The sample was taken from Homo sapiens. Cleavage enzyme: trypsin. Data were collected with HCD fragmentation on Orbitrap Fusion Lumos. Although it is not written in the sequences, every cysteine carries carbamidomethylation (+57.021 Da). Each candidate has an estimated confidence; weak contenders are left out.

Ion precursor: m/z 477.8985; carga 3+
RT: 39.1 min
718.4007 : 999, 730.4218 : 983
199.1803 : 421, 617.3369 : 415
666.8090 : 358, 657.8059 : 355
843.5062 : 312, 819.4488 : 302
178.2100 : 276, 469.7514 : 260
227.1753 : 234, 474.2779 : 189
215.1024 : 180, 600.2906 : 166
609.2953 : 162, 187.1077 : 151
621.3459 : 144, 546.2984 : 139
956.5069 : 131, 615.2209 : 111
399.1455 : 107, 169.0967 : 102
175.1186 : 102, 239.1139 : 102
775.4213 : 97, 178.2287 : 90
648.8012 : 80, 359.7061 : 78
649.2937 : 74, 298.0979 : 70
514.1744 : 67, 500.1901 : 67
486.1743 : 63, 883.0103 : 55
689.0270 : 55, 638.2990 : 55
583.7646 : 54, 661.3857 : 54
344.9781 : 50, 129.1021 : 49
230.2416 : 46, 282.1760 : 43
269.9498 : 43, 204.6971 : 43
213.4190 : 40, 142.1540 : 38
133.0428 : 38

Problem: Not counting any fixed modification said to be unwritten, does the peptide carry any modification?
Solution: Yes - a diglycine remnant of ubiquitin on K10.

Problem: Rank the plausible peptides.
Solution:
- VDTCHTPFGK(+114.04)R	0.99

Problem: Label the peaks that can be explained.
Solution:
133.0428 immonium C(cam)
175.1186 y1
187.1077 a2
215.1024 b2
239.1139 internal HT
298.0979 internal CH
359.7061 y5++
399.1455 internal TCH
469.7514 y7-H2O++
474.2779 y3
500.1901 internal TCHT
514.1744 internal DTCH
600.2906 y9-H2O++
609.2953 y9++
621.3459 y4
657.8059 y10-H2O++
666.8090 y10++
718.4007 y5
819.4488 y6
956.5069 y7

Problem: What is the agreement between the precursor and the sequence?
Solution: The calculated m/z comes out at 477.8981, for an error of +0.8 ppm.

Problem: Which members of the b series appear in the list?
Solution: b2.

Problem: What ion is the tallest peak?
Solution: mz=718.4007; ion=y5; description=the last 5 residues (PFGKR), charge 1+

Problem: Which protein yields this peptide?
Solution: DNA mismatch repair protein Msh6 (MSH6, P52701), residues 762 to 772.